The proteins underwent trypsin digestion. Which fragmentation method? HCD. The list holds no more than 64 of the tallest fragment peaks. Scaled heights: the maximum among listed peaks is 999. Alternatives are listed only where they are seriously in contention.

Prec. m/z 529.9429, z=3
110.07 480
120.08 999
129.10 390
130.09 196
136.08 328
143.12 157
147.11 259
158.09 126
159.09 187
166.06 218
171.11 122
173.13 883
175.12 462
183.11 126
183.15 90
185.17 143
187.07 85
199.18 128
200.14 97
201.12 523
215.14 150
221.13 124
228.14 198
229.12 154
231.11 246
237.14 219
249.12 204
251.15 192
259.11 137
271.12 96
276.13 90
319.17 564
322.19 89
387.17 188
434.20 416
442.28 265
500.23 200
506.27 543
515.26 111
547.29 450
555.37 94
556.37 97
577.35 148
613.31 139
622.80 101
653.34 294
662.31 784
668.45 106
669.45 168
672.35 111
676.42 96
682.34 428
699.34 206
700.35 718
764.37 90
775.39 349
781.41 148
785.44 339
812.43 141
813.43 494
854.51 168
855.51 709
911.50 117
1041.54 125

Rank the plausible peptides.
MRPDLSILDLDSGR 0.99

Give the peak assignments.
158.09,y1-NH3
175.12,y1
271.12,b2-NH3
319.17,y3
434.20,y4
500.23,b4
547.29,y5
613.31,b5
662.31,y6
672.35,a6
682.34,b6-H2O
700.35,b6
775.39,y7
785.44,a7
813.43,b7
1041.54,b9

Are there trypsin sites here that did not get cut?
Zero.

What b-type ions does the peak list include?
b4, b5, b6, b7 and b9.

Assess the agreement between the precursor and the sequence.
Error -1.1 ppm vs. calculated m/z 529.9435.

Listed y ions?
y1, y3, y4, y5, y6 and y7.